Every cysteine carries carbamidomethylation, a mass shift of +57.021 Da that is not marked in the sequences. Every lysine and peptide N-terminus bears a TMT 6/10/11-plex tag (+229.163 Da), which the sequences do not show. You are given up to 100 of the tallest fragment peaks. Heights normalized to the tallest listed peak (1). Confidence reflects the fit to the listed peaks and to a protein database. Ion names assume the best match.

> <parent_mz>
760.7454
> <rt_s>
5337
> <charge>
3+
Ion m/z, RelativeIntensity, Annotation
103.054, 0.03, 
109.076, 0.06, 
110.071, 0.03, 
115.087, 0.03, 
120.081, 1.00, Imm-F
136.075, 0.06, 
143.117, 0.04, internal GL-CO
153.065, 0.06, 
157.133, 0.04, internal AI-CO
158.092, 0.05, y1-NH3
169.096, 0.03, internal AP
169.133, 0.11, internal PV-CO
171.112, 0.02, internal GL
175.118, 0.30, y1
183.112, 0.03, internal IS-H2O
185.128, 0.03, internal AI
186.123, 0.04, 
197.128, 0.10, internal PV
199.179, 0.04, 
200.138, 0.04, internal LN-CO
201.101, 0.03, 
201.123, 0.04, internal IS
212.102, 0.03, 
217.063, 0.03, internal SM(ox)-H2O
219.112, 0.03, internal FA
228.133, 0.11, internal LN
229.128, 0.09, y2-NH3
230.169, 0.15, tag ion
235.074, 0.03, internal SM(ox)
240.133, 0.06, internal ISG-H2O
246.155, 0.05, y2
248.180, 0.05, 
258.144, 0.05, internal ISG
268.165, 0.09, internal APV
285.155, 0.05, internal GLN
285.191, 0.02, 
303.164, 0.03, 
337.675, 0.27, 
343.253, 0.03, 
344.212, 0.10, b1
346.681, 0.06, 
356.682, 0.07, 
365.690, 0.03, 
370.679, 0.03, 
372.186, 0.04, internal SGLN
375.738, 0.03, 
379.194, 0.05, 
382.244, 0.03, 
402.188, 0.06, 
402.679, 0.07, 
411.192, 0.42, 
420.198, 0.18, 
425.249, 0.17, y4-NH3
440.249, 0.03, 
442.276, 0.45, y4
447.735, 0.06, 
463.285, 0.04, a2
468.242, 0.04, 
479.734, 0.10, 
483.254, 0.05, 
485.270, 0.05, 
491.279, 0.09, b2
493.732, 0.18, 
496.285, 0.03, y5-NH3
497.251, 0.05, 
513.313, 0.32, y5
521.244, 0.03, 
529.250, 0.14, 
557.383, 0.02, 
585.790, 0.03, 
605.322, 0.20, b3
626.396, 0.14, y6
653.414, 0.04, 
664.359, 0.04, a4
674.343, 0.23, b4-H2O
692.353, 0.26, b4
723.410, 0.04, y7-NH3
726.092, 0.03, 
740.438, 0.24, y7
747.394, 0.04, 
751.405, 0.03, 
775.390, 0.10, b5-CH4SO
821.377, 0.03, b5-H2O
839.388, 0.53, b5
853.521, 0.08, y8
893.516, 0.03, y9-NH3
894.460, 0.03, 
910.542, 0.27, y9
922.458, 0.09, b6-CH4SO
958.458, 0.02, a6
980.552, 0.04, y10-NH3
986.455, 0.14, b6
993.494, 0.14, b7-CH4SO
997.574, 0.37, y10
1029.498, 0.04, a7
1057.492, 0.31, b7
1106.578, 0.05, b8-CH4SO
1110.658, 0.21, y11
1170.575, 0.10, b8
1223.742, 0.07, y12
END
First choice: NFNSM(ox)FAIISGLNLAPVAR (99%)
Formula: C100[13C]4H167N26[15N]O28S; Monoisotopic mass: 2279.2299 Da; Intensity explained: 74%; Observed mass: 2279.214 Da; Stretches of unproven order: P16-V17

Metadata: The specimen is from Mus musculus. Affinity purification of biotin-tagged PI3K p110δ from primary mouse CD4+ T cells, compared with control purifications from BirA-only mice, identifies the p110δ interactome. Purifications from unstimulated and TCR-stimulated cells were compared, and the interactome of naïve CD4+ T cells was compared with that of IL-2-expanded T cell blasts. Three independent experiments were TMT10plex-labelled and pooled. Conditions of this sample: material: CD4+ T cell blasts; extract: streptavidin affinity purification; mixed: p110δ-AviTag vs control pull-down, unstimulated vs TCR-stimulated. The enzyme used for digestion was trypsin. Acquired on Q Exactive Plus with HCD.